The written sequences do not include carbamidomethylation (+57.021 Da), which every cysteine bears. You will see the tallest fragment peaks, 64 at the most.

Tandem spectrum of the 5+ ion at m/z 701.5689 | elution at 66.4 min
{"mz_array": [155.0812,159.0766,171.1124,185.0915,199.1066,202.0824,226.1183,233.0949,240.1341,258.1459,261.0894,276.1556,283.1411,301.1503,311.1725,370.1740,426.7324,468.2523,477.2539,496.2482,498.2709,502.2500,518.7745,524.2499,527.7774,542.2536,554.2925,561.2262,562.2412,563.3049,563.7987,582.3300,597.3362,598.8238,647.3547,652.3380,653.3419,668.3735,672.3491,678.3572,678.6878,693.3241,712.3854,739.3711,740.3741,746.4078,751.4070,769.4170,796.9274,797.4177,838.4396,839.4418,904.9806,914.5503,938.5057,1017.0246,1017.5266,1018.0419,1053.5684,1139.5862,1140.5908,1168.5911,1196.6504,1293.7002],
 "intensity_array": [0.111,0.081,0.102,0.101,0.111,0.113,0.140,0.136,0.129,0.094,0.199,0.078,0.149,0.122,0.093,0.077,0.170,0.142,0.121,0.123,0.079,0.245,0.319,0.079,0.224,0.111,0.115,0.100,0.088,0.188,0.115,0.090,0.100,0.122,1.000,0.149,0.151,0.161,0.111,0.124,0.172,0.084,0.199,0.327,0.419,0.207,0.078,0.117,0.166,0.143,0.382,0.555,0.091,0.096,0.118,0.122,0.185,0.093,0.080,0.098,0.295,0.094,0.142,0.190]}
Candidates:
1) SAAKPAAATTTTAAVSAPGAGSATPTPPSATKPLPEEK (0.90)
Mods: none
Mass error: -2.1 ppm
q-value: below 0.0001
Organism: Ruegeria pomeroyi
Observed mass: 3502.808 Da
Stretches of unproven order: A3-A7, T10-A17, P18-A23, P25-T26, P28-K32, P33-L34, P35-E36, E37-K38
Fragment matches: y2 at 276.1556 | y4 at 502.2500 | y6 at 712.3854 | y11 at 1196.6504 | y11(2+) at 598.8238 | y12 at 1293.7002 | y12(2+) at 647.3547 | y14(2+) at 746.4078 | y15(2+) at 796.9274 | y21(2+) at 1017.0246 | y21(3+) at 678.3572 | y37(3+) at 1139.5862 | b2 at 159.0766 | b7 at 597.3362 | b8 at 668.3735 | b9 at 769.4170 | y2-H2O at 258.1459 | y9-NH3(2+) at 498.2709 | b9-H2O at 751.4070 | b10-H2O(2+) at 426.7324 | b11-H2O(2+) at 477.2539 | b12-H2O(2+) at 527.7774 | b13-H2O(2+) at 563.3049 | b13-NH3(2+) at 563.7987 | internal PG at 155.0812 | internal AV at 171.1124 | internal PS at 185.0915 | internal TP at 199.1066 | internal APG at 226.1183 | internal PAA at 240.1341 | internal PGAG at 283.1411 | internal PAAA at 311.1725 | internal PGAGS at 370.1740 | y21(3+) isotope at 678.6878 | y21(2+) isotope at 1017.5266

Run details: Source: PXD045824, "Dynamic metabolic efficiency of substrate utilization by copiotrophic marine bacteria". Species listed for the study: Alteromonas macleodii and Ruegeria pomeroyi DSS-3. Experimental condition: strain: DSS-3; material: cells; medium: acetate. Cleavage enzyme: trypsin. The mass spectrometer was Orbitrap Fusion.